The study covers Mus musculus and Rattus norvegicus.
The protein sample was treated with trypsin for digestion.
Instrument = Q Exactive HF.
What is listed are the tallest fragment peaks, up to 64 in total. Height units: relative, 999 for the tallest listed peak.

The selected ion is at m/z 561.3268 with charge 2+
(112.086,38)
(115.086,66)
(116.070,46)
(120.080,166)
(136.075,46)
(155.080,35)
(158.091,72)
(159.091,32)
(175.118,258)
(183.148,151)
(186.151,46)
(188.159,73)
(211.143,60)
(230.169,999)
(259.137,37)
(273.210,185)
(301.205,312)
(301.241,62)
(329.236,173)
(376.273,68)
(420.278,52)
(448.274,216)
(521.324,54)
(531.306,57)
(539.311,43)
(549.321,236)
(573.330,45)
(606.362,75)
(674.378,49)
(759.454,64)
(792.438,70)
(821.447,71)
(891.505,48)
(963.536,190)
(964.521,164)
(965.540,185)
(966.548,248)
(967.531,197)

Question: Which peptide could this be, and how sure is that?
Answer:
1. (tmt)-AFTPLSTR [0.99]

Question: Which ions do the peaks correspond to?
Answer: immonium R-NH3 112.086 | immonium F 120.080 | y1-NH3 158.091 | y1 175.118 | cleaved tag 230.169 | y2-NH3 259.137 | a1 273.210 | b1 301.205 | a2 420.278 | b2 448.274 | a3 521.324 | b3-H2O 531.306 | b3 549.321 | y5 573.330 | y6 674.378 | b5 759.454 | y7 821.447